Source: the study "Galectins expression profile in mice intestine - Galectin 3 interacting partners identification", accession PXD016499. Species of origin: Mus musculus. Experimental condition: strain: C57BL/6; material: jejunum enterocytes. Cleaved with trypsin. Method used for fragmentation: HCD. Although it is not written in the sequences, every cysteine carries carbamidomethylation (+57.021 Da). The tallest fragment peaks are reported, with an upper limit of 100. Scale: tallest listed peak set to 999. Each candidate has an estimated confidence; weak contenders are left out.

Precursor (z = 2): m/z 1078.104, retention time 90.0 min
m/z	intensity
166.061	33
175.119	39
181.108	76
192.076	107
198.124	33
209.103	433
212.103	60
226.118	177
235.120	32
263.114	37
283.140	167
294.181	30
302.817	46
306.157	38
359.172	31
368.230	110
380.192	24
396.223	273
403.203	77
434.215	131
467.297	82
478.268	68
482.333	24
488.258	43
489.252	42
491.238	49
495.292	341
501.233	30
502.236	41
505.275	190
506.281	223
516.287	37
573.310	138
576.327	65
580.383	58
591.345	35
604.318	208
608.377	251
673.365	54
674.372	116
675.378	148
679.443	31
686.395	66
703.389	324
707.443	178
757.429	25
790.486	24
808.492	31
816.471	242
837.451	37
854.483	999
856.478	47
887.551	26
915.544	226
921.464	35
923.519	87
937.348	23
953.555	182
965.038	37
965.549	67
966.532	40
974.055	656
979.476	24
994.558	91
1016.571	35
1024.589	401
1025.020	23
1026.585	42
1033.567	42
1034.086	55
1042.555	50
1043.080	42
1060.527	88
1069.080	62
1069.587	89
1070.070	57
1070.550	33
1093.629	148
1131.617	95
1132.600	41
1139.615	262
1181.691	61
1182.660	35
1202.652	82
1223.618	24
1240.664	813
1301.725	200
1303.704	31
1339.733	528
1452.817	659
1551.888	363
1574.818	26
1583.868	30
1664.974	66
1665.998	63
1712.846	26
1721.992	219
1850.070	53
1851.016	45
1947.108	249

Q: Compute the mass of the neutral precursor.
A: With 1.00728 as the proton mass, (m/z − 1.00728) × 2 = 2154.193 Da.

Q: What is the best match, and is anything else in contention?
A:
1) AHPQGLVLVTDAVPALGLGNGR	99%

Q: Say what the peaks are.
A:
175.119,y1
403.203,y4
516.287,y5
573.310,y6
686.395,y7
757.429,y8
854.483,y9
953.555,y10
1024.589,y11
1139.615,y12
1240.664,y13
1339.733,y14
1452.817,y15
1551.888,y16
1664.974,y17
1721.992,y18
1850.070,y19
1947.108,y20
974.055,y20(2+)
209.103,b2
306.157,b3
434.215,b4
491.238,b5
604.318,b6
703.389,b7
816.471,b8
915.544,b9
1131.617,b11
1202.652,b12
1301.725,b13
837.451,y9-17
965.549,y20-17(2+)
1033.567,y21-18(2+)
181.108,a2
576.327,a6
887.551,a9
1069.587,p-17(2+)
198.124,internal-PQ-28
226.118,internal-PQ
235.120,internal-HP
283.140,internal-PQG
396.223,internal-PQGL
495.292,internal-PQGLV
608.377,internal-PQGLVL

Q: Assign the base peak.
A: The ion y9 gives the peak at m/z 854.483; it corresponds to the last 9 residues (PALGLGNGR), charge 1+.

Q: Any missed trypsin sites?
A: No missed sites.

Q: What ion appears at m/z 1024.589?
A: What appears at m/z 1024.589 is y11, namely the last 11 residues (AVPALGLGNGR), charge 1+.

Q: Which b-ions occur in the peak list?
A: b2, b3, b4, b5, b6, b7, b8, b9, b11, b12 and b13.